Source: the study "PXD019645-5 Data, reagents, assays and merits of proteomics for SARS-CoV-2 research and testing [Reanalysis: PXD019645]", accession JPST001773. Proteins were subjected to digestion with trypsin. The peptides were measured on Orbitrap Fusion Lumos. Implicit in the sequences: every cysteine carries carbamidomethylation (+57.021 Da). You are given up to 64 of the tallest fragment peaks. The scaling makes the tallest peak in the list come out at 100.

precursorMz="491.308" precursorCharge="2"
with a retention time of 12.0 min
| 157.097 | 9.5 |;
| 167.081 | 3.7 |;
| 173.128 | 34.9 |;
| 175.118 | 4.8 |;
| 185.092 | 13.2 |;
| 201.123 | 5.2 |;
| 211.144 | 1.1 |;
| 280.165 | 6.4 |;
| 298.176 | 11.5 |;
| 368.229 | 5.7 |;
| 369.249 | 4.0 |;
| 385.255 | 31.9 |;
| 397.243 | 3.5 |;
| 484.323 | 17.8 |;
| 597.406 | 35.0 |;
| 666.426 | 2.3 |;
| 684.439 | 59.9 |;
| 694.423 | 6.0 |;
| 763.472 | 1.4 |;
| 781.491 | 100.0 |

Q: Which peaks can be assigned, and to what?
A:
- 157.097: internal-PS-CO
- 167.081: internal-PS-H2O
- 173.128: a2
- 175.118: y1
- 185.092: internal-PS
- 201.123: b2
- 211.144: internal-LP
- 280.165: b3-H2O
- 298.176: b3
- 368.229: y3-NH3
- 385.255: y3
- 397.243: internal-PSLV
- 484.323: y4
- 597.406: y5
- 666.426: y6-H2O
- 684.439: y6
- 781.491: y7

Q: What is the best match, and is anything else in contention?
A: SLPSLVPLR (99%)